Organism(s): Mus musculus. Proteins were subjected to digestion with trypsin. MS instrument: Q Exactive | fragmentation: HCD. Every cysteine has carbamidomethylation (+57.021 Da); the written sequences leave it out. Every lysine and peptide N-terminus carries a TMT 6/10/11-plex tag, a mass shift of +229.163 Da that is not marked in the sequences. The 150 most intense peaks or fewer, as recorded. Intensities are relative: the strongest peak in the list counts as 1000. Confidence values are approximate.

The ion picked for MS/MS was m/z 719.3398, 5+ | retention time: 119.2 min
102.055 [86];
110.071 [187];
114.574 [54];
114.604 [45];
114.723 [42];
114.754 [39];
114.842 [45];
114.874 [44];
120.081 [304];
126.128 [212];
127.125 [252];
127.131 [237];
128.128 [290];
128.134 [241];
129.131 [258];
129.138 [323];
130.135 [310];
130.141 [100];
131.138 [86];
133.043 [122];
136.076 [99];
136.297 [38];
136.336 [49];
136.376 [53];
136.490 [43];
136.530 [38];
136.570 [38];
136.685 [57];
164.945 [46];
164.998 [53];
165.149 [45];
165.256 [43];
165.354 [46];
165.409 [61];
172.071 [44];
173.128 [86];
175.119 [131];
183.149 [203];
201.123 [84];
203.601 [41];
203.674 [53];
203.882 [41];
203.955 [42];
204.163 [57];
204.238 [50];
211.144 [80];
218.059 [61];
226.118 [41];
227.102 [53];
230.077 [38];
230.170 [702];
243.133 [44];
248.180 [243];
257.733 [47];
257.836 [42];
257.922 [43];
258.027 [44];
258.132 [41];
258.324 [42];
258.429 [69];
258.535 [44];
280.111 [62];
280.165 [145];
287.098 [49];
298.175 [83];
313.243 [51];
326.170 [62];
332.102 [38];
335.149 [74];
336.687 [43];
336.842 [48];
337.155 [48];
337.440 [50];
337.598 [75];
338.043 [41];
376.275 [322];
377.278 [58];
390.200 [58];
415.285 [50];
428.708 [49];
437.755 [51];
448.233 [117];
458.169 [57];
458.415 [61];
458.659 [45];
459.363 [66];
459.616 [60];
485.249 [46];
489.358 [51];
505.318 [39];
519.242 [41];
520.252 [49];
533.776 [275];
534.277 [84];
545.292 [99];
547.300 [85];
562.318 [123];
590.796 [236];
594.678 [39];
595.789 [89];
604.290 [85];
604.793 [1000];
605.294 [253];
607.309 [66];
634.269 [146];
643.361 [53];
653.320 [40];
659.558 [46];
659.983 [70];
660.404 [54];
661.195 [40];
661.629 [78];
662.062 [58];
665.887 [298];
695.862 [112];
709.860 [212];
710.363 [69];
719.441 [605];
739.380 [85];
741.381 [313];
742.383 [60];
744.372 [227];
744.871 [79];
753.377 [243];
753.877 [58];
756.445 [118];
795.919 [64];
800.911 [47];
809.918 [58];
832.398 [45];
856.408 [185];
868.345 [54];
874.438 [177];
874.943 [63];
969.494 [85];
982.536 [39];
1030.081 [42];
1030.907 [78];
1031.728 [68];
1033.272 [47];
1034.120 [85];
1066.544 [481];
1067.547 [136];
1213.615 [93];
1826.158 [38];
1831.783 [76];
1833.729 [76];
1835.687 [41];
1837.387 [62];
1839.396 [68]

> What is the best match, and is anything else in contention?
CEDCGKPLSIEADDNGCFPLDGHVLCR [confident, 99%]

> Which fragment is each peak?
102.055 (immonium E), 110.071 (immonium H), 120.081 (immonium F), 126.128 (reporter), 127.125 (reporter), 127.131 (reporter), 128.128 (reporter), 128.134 (reporter), 129.131 (reporter), 129.138 (reporter), 130.135 (reporter), 130.141 (reporter), 131.138 (reporter), 133.043 (immonium C(cam)), 172.071 (internal NG), 173.128 (internal LS-28), 175.119 (y1), 183.149 (internal PL-28), 201.123 (internal LS), 211.144 (internal PL), 218.059 (internal CG), 230.077 (internal DN), 230.170 (whole tag), 243.133 (internal IE), 280.165 (internal PLS-18), 287.098 (internal DNG), 298.175 (internal PLS), 326.170 (internal PLD), 332.102 (internal NGC), 335.149 (y2), 390.200 (b1), 415.285 (internal GK), 428.708 (y7^2), 448.233 (y3), 485.249 (y8^2), 519.242 (b2), 520.252 (internal PLDGH), 533.776 (y9^2), 534.277 (y9^2 13C), 547.300 (y4), 595.789 (b6-18^2), 604.793 (b6^2), 605.294 (b6^2 13C), 607.309 (y10^2), 634.269 (b3), 653.320 (b7^2), 709.860 (b8^2), 710.363 (b8^2 13C), 741.381 (y6), 742.383 (y6 13C), 744.372 (b9-18^2), 744.871 (b9-18^2 13C), 753.377 (b9^2), 753.877 (b9^2 13C), 800.911 (b10-18^2), 809.918 (b10^2), 856.408 (y7), 874.438 (b11^2), 874.943 (b11^2 13C), 969.494 (y8), 1066.544 (y9), 1067.547 (y9 13C), 1213.615 (y10)

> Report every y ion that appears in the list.
y1, y2, y3, y4, y6, y7, y8, y9 and y10.

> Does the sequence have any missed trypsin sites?
Count: 0.